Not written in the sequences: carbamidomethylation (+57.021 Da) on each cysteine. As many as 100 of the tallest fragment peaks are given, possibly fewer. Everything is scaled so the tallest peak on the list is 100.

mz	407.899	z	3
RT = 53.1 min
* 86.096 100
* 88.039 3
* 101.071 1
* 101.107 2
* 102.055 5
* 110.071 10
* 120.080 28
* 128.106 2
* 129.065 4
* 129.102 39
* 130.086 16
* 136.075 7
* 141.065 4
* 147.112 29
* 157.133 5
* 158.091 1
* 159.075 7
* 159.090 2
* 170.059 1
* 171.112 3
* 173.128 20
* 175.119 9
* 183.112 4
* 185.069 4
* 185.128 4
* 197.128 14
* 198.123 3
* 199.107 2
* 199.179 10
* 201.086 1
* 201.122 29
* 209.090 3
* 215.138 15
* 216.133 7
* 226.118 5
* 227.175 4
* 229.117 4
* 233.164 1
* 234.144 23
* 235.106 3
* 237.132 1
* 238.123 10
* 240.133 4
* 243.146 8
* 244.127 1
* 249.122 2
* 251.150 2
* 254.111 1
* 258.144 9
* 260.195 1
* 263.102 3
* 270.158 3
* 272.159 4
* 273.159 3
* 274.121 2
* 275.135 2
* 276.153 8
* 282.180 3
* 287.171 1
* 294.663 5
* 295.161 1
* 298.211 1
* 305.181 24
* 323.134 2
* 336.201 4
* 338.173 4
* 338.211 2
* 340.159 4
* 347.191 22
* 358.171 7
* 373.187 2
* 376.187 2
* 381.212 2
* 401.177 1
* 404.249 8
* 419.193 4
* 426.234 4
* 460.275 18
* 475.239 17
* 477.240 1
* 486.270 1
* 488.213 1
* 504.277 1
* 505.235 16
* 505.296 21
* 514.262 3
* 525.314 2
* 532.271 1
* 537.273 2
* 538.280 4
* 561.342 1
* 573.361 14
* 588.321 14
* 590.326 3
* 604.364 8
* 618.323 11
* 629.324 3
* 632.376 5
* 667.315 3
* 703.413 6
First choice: NKDFIVTVASK (near certain)
Molecular formula: C55H92N14O17
Calculated mass: 1220.6765 Da
Order not fixed by the main ion series: N1-K2
Peaks accounted for:
imm. L/I 86.096
imm. D 88.039
imm. K 101.107
imm. F 120.080
y1-H2O 129.102
y1-NH3 130.086
internal-AS-H2O 141.065
y1 147.112
internal-AS 159.075
internal-VA 171.112
internal-VT-CO 173.128
internal-VT-H2O 183.112
internal-VT 201.122
y2-H2O 216.133
b2-NH3 226.118
y2 234.144
internal-DF-CO 235.106
internal-VAS-H2O 240.133
b2 243.146
internal-KD 244.127
internal-VAS 258.144
internal-DF 263.102
internal-TVA 272.159
y3-H2O 287.171
y3 305.181
b3-H2O 340.159
b3 358.171
internal-DFI 376.187
y4 404.249
b4-NH3 488.213
internal-KDFI 504.277
b4 505.235
y5 505.296
a5 590.326
y6 604.364
b5 618.323

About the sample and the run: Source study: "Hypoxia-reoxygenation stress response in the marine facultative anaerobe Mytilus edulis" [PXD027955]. This one is from Mytilus edulis. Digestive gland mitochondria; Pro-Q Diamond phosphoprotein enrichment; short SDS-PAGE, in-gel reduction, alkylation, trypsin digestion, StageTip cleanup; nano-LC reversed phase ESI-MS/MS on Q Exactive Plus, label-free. Conditions of this sample: material: digestive gland mitochondria; extract: phosphoprotein enrichment; treatment: normoxic control. Digestion enzyme: trypsin.